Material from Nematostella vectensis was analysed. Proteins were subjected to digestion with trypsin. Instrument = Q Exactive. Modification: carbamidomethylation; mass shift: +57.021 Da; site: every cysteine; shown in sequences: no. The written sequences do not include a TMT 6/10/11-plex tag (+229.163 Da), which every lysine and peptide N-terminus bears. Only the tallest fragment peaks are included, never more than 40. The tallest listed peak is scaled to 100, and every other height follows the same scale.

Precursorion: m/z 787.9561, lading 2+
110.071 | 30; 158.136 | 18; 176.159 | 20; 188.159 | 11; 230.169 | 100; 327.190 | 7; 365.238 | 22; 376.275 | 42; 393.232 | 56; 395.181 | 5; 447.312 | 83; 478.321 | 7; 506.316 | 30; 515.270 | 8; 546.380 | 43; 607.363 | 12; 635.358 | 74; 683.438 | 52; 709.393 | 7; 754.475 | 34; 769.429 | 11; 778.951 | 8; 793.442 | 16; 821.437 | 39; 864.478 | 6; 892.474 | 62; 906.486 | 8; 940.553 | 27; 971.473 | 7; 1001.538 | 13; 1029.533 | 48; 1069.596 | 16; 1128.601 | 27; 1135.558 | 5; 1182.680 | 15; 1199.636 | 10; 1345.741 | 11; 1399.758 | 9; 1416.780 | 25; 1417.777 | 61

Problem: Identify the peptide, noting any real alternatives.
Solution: YLEWAHVAK - 99%

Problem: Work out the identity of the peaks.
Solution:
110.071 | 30 [H immonium]; 158.136 | 18 [?]; 176.159 | 20 [?]; 188.159 | 11 [?]; 230.169 | 100 [whole tag]; 327.190 | 7 [?]; 365.238 | 22 [a1]; 376.275 | 42 [y1]; 393.232 | 56 [b1]; 395.181 | 5 [internal WAH]; 447.312 | 83 [y2]; 478.321 | 7 [a2]; 506.316 | 30 [b2]; 515.270 | 8 [b6^2+]; 546.380 | 43 [y3]; 607.363 | 12 [a3]; 635.358 | 74 [b3]; 683.438 | 52 [y4]; 709.393 | 7 [?]; 754.475 | 34 [y5]; 769.429 | 11 [?]; 778.951 | 8 [precursor-18^2+]; 793.442 | 16 [a4]; 821.437 | 39 [b4]; 864.478 | 6 [a5]; 892.474 | 62 [b5]; 906.486 | 8 [?]; 940.553 | 27 [y6]; 971.473 | 7 [?]; 1001.538 | 13 [a6]; 1029.533 | 48 [b6]; 1069.596 | 16 [y7]; 1128.601 | 27 [b7]; 1135.558 | 5 [?]; 1182.680 | 15 [y8]; 1199.636 | 10 [b8]; 1345.741 | 11 [?]; 1399.758 | 9 [?]; 1416.780 | 25 [?]; 1417.777 | 61 [?]